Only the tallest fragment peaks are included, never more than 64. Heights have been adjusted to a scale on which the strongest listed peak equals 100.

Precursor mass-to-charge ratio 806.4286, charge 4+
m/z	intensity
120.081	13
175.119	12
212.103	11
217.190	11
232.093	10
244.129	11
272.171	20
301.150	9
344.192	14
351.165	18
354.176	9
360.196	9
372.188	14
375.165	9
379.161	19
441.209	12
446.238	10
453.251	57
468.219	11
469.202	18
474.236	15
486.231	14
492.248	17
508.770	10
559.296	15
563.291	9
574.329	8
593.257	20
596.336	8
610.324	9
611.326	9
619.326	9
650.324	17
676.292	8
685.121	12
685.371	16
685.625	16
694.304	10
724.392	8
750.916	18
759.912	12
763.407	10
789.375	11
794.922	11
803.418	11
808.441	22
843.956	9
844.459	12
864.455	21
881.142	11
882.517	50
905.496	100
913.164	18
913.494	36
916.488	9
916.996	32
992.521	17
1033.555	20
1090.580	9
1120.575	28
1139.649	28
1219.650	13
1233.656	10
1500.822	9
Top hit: SGVGANPPNIHPLHPSFPLASVQPPHTLGQR [90%]
Modifications: none
Formula: C145H224N44O40
Calculated mass: 3221.6846 Da
Precursor mass error: +0.2 ppm
Cleavages seen: 13 of 30
Source protein: Vesicle trafficking protein Sec1 (A0A0F7SGT3)
Residues: 676-706
Taxon: Phaffia rhodozyma
Order not fixed by the main ion series: S1-V3, P7-H14, P15-F17, P18-A20, S21-V22, P25-H26, T27-L28, G29-Q30
Assigned peaks: [(905.496, "y8"), (453.251, "y8²⁺"), (913.494, "y25³⁺ isotope"), (808.441, "y7"), (1033.555, "y9"), (750.916, "y14²⁺"), (913.164, "y25³⁺"), (469.202, "b6-NH3"), (559.296, "int. PPNIH"), (486.231, "b6"), (372.188, "b5"), (344.192, "a5"), (1219.650, "y11"), (120.081, "Imm-F"), (175.119, "y1"), (244.129, "b3"), (212.103, "int. NP"), (468.219, "b6-H2O"), (508.770, "y9-NH3²⁺"), (611.326, "y17³⁺"), (916.488, "y17²⁺"), (619.326, "b13-NH3²⁺"), (360.196, "y3"), (1500.822, "y14"), (610.324, "y11²⁺"), (354.176, "b5-H2O"), (301.150, "b4"), (596.336, "int. PLASVQ"), (574.329, "y5")]

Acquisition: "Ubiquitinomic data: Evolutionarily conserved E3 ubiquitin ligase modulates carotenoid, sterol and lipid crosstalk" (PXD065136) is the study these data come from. In terms of species, the sample is from Phaffia rhodozyma. Enzyme used for proteolysis: trypsin. Which instrument and fragmentation? Q Exactive HF-X and HCD.